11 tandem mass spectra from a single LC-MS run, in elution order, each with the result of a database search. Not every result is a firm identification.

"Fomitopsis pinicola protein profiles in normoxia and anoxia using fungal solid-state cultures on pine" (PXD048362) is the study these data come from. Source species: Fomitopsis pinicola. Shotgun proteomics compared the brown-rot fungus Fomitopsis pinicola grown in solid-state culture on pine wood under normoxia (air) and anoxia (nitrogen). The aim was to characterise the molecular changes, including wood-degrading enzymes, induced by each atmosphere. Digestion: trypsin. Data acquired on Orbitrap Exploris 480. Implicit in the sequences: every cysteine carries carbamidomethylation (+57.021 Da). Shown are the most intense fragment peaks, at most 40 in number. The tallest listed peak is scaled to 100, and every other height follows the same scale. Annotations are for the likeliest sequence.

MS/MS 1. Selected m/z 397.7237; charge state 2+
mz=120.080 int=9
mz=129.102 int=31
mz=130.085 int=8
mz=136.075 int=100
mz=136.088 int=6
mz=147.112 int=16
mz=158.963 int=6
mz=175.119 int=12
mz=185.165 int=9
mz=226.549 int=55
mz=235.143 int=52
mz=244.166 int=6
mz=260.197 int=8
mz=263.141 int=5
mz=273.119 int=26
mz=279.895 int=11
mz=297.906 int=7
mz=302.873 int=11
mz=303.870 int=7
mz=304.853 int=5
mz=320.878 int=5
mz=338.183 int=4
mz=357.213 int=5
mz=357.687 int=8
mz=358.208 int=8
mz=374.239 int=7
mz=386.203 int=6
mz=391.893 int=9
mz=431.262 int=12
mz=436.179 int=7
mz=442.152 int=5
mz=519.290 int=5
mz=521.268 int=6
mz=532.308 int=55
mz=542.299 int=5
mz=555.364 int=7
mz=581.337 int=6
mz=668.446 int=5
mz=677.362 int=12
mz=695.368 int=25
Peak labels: y1 +K at 147.112 | y2 +I at 260.197 | y3 +N at 374.239 | y4 +G at 431.262 | y5 +T at 532.308 | y6 +Y at 695.368 | b2 +VY at 263.141 | y1-H2O at 129.102 | y1-NH3 at 130.085 | y3-NH3 at 357.213 | y6-H2O at 677.362 | a2 at 235.143 | internal TGN at 273.119 | internal TGNI at 386.203 | imm Y at 136.075
Possible peptides:
#1 VYTGNIK - confident
PTMs: none | Calculated mass: 793.4334 Da | Share of listed intensity explained: 62% | Bonds covered: 6 of 6

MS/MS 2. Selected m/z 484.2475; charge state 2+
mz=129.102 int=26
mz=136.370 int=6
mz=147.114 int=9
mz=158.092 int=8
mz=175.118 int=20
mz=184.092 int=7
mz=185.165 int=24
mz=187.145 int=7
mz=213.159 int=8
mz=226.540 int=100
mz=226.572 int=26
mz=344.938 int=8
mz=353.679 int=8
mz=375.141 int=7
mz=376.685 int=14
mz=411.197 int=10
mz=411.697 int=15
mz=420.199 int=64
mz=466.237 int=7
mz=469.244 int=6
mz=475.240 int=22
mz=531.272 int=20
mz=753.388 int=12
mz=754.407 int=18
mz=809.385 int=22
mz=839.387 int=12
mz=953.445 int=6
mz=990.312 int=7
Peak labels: none
Possible peptides: unassigned

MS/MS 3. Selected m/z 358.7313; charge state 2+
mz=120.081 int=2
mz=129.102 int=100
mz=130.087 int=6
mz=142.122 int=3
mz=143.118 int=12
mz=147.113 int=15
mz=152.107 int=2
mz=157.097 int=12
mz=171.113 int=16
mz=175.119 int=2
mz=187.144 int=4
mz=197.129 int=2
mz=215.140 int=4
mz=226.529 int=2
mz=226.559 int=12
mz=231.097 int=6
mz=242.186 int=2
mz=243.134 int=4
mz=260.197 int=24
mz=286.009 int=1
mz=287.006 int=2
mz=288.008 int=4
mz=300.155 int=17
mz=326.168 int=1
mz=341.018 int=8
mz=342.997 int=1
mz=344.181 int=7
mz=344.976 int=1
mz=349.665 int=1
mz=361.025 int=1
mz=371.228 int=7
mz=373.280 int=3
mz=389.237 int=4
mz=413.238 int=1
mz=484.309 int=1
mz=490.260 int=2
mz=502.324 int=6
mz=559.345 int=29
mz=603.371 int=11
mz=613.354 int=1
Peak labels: none
Possible peptides: none found

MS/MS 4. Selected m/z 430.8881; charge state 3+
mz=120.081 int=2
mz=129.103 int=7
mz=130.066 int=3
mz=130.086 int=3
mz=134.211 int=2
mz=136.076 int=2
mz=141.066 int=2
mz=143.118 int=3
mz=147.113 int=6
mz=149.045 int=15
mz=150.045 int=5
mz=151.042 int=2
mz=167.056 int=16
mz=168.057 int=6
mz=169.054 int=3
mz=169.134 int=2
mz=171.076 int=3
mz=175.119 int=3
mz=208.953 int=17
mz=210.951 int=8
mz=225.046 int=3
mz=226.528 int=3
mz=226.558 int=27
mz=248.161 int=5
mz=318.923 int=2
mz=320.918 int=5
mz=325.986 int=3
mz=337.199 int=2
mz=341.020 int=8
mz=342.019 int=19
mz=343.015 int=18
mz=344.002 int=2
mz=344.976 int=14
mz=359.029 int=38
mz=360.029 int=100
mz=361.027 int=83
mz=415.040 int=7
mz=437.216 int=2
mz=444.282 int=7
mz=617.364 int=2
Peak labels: none
Possible peptides: no peptide assigned

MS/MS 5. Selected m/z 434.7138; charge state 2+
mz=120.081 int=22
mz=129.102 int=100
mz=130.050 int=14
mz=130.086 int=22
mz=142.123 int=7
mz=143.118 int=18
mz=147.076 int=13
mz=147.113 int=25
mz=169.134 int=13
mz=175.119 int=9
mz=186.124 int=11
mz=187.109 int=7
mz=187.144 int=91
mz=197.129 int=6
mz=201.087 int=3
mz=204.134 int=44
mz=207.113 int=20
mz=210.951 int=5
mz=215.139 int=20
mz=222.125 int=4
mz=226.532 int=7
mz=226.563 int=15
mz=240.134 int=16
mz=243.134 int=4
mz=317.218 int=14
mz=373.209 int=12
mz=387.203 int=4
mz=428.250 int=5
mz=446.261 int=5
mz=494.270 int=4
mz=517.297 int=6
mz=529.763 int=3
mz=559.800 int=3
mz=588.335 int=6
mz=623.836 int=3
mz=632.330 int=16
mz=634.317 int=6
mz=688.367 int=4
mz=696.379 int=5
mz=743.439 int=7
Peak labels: none
Possible peptides: no peptide assigned

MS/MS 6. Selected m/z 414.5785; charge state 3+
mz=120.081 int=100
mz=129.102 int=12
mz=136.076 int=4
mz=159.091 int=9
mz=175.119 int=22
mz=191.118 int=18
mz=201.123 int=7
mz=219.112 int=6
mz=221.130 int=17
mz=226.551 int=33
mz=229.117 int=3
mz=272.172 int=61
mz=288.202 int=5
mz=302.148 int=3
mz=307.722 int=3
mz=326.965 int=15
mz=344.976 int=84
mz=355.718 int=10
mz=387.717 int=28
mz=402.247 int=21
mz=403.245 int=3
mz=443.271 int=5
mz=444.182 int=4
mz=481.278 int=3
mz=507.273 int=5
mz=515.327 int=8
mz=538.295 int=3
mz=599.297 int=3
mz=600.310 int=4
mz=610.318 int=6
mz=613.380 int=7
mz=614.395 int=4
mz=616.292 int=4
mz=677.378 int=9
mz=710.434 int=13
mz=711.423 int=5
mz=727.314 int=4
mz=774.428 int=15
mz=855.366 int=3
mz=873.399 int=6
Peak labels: none
Possible peptides: unknown

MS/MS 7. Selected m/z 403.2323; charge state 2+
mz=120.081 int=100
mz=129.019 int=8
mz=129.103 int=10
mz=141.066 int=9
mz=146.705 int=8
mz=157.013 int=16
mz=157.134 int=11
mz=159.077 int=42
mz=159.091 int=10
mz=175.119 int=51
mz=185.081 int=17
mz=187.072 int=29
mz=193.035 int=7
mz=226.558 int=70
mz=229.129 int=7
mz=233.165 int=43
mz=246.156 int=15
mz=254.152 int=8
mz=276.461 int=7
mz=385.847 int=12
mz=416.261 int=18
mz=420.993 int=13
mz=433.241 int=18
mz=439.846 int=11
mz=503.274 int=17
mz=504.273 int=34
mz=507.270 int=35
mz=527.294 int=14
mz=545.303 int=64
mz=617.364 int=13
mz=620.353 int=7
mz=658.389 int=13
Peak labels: y1 +R at 175.119 | y2 +A at 246.156 | y4 +GI at 416.261 | y5 +E at 545.303 | y6 +L at 658.389 | y2-NH3 at 229.129 | y5-H2O at 527.294 | a2 at 233.165 | internal EG-CO at 159.077 | internal EG at 187.072 | imm F at 120.081
Possible peptides:
#1 FLEGIAR - leaning
#2 FLEGLAR - doubtful
These differ only by I and L, which have the same mass.

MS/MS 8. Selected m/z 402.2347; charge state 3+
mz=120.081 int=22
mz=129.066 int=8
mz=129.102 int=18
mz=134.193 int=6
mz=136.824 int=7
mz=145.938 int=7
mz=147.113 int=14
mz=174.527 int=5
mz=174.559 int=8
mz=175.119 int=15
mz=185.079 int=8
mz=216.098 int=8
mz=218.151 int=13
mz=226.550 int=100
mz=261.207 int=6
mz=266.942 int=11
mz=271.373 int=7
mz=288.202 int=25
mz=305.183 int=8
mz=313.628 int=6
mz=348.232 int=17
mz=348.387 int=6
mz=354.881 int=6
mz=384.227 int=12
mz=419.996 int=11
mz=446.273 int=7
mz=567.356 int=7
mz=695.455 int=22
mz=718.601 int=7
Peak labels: none
Possible peptides: unknown

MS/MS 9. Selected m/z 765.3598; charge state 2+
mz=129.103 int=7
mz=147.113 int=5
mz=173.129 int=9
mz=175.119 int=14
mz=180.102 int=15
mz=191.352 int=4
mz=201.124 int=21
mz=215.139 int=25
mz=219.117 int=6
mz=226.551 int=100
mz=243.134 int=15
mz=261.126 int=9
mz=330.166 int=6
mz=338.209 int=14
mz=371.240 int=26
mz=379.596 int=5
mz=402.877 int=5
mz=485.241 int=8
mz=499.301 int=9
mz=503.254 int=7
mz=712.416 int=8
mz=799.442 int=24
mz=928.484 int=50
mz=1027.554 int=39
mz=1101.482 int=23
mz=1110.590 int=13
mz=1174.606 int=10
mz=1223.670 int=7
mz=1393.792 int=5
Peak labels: y1 +R at 175.119 | y9 at 1101.482 | b2 +TV at 201.124 | b3 +E at 330.166 | a2 at 173.129
Possible peptides:
#1 TVEVPSDSETFYR - leaning
Likely interfering peptide: EILM(+15.99)VESNVQPVR, 2+, precursor 765.40. Ions: b2 at 243.134 | y3 at 371.240 | y4 at 499.301 | b4 at 503.254 | y7 at 799.442 | y8 at 928.484 | y9 at 1027.554

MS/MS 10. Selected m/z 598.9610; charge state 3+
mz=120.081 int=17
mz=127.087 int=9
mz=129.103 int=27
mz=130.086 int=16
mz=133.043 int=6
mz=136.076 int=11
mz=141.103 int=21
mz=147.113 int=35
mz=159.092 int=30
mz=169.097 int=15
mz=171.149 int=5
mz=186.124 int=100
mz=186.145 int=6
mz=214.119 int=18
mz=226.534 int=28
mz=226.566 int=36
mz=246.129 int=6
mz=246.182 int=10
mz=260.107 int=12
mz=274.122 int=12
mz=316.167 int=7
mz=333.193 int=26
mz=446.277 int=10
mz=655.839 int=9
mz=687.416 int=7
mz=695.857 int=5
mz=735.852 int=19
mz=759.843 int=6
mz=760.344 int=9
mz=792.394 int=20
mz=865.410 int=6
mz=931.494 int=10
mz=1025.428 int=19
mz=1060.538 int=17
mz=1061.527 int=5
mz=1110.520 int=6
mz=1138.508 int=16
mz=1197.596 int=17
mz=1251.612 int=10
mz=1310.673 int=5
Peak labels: none
Possible peptides: no confident match
Part of the spectrum fits: NVICIHEEDAGLLWK, 3+, precursor 599.64. Ions: y1 at 147.113 | b2 at 214.119 | y2 at 333.193 | y3 at 446.277 | y6 at 687.416 | y8 at 931.494 | y9 at 1060.538 | y10 at 1197.596 | y11 at 1310.673

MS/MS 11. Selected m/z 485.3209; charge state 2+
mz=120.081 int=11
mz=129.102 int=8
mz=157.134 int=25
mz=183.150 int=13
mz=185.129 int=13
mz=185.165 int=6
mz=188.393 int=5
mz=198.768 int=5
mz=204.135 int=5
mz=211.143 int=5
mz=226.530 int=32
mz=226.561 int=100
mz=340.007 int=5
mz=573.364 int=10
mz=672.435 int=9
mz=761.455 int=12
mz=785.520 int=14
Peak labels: y5 at 573.364 | y6 +V at 672.435 | y7 +L at 785.520 | b2 +AL at 185.129 | y1-H2O at 129.102 | a2 at 157.134
Possible peptides:
#1 ALLVLEALK - fairly confident
PTMs: none | Calculated mass: 968.6270 Da | Share of listed intensity explained: 29% | Bonds covered: 3 of 8